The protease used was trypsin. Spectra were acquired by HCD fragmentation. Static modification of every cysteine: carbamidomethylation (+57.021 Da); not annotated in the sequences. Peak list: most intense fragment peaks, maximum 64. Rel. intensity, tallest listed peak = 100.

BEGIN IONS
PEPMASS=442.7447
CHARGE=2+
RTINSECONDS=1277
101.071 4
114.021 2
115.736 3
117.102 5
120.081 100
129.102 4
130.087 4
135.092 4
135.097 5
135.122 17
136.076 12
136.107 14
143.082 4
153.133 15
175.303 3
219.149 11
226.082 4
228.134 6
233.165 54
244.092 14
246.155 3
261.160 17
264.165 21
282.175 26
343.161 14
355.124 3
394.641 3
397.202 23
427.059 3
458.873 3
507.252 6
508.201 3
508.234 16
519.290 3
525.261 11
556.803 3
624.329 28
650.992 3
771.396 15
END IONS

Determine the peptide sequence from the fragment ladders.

A precursor at m/z 442.7447 with charge 2+ means a neutral mass of 883.475 Da.

The y ions, taken from the C-terminus, build up from water plus a proton (19.018):
y1 153.133: +134.115 = K(+6.02)
y2 282.175: +129.042 = E
y3 397.202: +115.027 = D
y4 525.261: +128.059 = Q
y5 624.329: +99.068 = V
y6 771.396: +147.067 = F
Delta (MH+ - last y): 113.09 = L/I

The spectrum is assigned to LFVQDEK[Label:13C(6)], calculated mass 883.475 Da. These steps cannot tell L from I.

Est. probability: 99%
Peaks accounted for: {"153.133": "y1", "282.175": "y2", "397.202": "y3", "525.261": "y4", "624.329": "y5", "771.396": "y6", "261.160": "b2", "135.122": "y1-H2O", "136.107": "y1-NH3", "264.165": "y2-H2O", "507.252": "y4-H2O", "508.234": "y4-NH3", "233.165": "a2", "228.134": "internal VQ", "244.092": "internal QD", "343.161": "internal VQD", "101.071": "immonium Q", "120.081": "immonium F"}